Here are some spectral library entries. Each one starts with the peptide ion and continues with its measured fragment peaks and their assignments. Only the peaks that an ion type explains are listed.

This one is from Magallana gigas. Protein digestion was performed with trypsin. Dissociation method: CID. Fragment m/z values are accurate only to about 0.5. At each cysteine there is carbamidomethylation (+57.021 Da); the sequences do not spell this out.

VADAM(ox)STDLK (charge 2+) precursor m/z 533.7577
<peaks>
171.10;10 <b2>,
242.20;15 <y2-H2O>,
260.25;19 <y2>,
286.21;10 <b3>,
329.25;6 <a4>,
375.32;5 <y3>,
448.78;18 <y8++>,
476.36;8 <y4>,
504.24;11 <b5>,
524.88;48 <precursor-H2O++>,
563.29;20 <y5>,
564.37;5 <y5 iso1>,
710.34;26 <y6>,
711.37;5 <y6 iso1>,
781.37;21 <y7>,
782.34;6 <y7 iso1>,
789.24;5 <b8-H2O>,
807.32;30 <b8>,
808.30;7 <b8 iso1>,
896.37;100 <y8>,
897.36;26 <y8 iso1>,
920.36;8 <b9>,
967.39;13 <y9>,
968.48;6 <y9 iso1>
</peaks>
Confidence: very high

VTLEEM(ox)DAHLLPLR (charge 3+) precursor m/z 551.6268
<peaks>
173.12;3 <a2>,
201.10;4 <b2>,
385.36;3 <y3>,
485.11;23 <y12+++>,
518.75;10 <y13+++>,
541.51;11 <y9++>,
606.05;15 <y10++>,
670.50;32 <y11++>,
727.05;100 <y12++>,
777.59;19 <y13++>
</peaks>
Confidence: very high

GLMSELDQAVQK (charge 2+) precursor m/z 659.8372
<peaks>
257.16;16 <y2-H2O>,
275.18;30 <y2>,
302.17;11 <b3>,
374.30;32 <y3>,
389.26;13 <b4>,
445.24;65 <y4>,
500.21;23 <b5-H2O>,
509.39;9 <y9++>,
518.17;30 <b5>,
573.28;40 <y5>,
574.64;84 <y10++>,
613.26;21 <b6-H2O>,
614.31;9 <b6-H2O iso1>,
631.28;48 <b6>,
632.34;10 <b6 iso1>,
650.69;94 <precursor-H2O++>,
671.34;9 <y6-NH3>,
688.34;100 <y6>,
689.35;30 <y6 iso1>,
746.21;35 <b7>,
801.42;99 <y7>,
856.41;11 <b8-H2O>,
874.34;35 <b8>,
875.30;17 <b8 iso1>,
928.42;10 <b9-NH3>,
930.51;32 <y8>,
931.41;14 <y8 iso1>,
945.37;38 <b9>,
946.35;14 <b9 iso1>,
1017.43;66 <y9>,
1018.41;26 <y9 iso1>,
1026.49;18 <b10-H2O>,
1044.41;60 <b10>,
1045.42;31 <b10 iso1>,
1172.48;55 <b11>,
1173.48;33 <b11 iso1>
</peaks>
Confidence: very high

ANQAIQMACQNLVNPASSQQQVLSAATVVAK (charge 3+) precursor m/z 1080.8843
<peaks>
588.35;7 <y6>,
659.50;7 <y7>,
715.54;8 <y14++>,
740.42;13 <b7-NH3>,
746.58;24 <y8>,
828.48;9 <b8>,
843.24;62 <y17++>,
859.55;24 <y9>,
860.65;7 <y9 iso1>,
900.12;100 <y18++>,
949.96;9 <b18++ or y19++>,
958.67;12 <y10>,
1063.54;12 <y21++>,
1191.85;16 <b22++>,
1207.39;16 <y23++>,
1214.80;12 <y12>,
1215.70;9 <y12 iso1>,
1242.71;12 <y24++>,
1308.43;24 <y25++>,
1343.59;13 <b12>,
1372.53;9 <y26++>,
1428.70;8 <y27++>,
1429.80;9 <y14>,
1442.68;39 <b13>,
1443.70;41 <b13 iso1>,
1462.97;15 <b28++>,
1503.27;7 <b29-H2O++>,
1519.37;9 <y29-H2O++>,
1556.81;21 <b14>,
1557.77;9 <b14 iso1>
</peaks>
Confidence: very high